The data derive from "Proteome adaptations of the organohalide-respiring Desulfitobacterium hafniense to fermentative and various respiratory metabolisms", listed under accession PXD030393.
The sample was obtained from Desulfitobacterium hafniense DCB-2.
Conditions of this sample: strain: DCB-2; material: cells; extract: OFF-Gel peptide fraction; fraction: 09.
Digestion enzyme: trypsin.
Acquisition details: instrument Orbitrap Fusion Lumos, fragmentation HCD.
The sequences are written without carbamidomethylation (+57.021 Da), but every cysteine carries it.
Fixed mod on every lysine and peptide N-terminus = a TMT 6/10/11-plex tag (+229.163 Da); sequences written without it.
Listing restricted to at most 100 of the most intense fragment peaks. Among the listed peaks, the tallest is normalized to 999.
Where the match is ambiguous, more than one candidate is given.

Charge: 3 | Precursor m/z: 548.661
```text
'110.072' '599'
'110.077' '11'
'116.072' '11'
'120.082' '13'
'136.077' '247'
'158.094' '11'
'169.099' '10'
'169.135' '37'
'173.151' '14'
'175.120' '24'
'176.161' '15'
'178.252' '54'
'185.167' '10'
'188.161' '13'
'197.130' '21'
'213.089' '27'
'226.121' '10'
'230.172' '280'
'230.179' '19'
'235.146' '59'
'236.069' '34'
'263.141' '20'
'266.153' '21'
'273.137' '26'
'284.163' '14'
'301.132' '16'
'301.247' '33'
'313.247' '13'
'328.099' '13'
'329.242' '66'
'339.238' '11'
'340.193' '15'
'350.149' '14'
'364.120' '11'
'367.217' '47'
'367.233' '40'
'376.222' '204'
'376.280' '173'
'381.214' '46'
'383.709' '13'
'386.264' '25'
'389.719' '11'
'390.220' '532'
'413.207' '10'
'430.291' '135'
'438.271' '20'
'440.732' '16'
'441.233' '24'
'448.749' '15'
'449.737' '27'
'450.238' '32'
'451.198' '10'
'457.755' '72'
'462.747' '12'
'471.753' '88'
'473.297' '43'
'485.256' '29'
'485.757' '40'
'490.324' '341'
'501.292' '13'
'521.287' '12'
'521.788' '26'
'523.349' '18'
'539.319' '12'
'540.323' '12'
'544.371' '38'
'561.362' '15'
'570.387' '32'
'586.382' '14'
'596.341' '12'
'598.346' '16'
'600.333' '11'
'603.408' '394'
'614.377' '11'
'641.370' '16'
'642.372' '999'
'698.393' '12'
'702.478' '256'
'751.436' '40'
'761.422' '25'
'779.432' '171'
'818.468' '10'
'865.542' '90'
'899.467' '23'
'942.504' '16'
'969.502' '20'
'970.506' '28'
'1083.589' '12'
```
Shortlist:
#1 VTPDHYVINK: 99%
Calculated mass: 1642.9448 Da; Intensity explained: 78%; Cleavages seen: 8 of 9; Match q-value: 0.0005; Organism: Desulfitobacterium hafniense; Precursor neutral mass: 1642.961 Da; Residues whose order the peaks leave open: P3-D4
Marked peaks:
mz,ion
376.280,y1 +K
490.324,y2 +N
603.408,y3 +I
702.478,y4 +V
865.542,y5 +Y
329.242,b1 +V
430.291,b2 +T
642.372,b4 +PD
779.432,b5 +H
390.220,b5^2+
942.504,b6 +Y
471.753,b6^2+
521.287,b7^2+ +V
473.297,y2-17
586.382,y3-17
761.422,b5-18
381.214,b5-18^2+
462.747,b6-18^2+
301.247,a1
614.377,a4
751.436,a5
213.089,int PD
235.146,int YV-28
263.141,int YV
273.137,int HY-28
301.132,int HY
350.149,int PDH
451.198,int TPDH
110.072,H immonium
136.077,Y immonium
230.172,cleaved tag